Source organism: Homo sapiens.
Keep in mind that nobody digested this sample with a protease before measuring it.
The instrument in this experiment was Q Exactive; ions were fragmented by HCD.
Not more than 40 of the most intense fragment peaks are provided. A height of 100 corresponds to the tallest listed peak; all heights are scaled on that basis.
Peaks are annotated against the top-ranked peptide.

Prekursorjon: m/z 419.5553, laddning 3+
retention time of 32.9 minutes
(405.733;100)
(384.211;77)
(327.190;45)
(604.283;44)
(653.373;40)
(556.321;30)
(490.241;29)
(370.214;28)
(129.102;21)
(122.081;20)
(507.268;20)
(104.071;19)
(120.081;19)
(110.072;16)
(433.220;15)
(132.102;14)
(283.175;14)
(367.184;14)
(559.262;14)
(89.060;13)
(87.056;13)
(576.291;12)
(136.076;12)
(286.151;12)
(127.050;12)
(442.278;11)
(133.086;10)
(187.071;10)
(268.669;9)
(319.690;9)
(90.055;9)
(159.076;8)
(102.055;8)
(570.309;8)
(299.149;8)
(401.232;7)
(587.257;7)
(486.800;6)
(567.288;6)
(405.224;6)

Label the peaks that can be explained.
* 90.06 = y1
* 442.28 = y4
* 556.32 = y5
* 653.37 = y6
* 327.19 = y6^2
* 384.21 = y7^2
* 286.15 = b2
* 433.22 = b3
* 490.24 = b4
* 604.28 = b5
* 587.26 = b5-NH3
* 405.22 = a3
* 576.29 = a5
* 87.06 = immonium N
* 102.06 = immonium E
* 120.08 = immonium F

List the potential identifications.
REFGNPNRPVA
Estimated probability: 99%

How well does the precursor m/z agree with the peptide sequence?
Calculation gives m/z 419.5547, hence an error of +1.5 ppm.

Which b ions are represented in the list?
b2, b3, b4 and b5.

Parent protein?
18S rRNA aminocarboxypropyltransferase (TSR3, Q9UJK0), residues 243 to 253.

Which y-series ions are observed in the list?
y1, y4, y5, y6 and y7.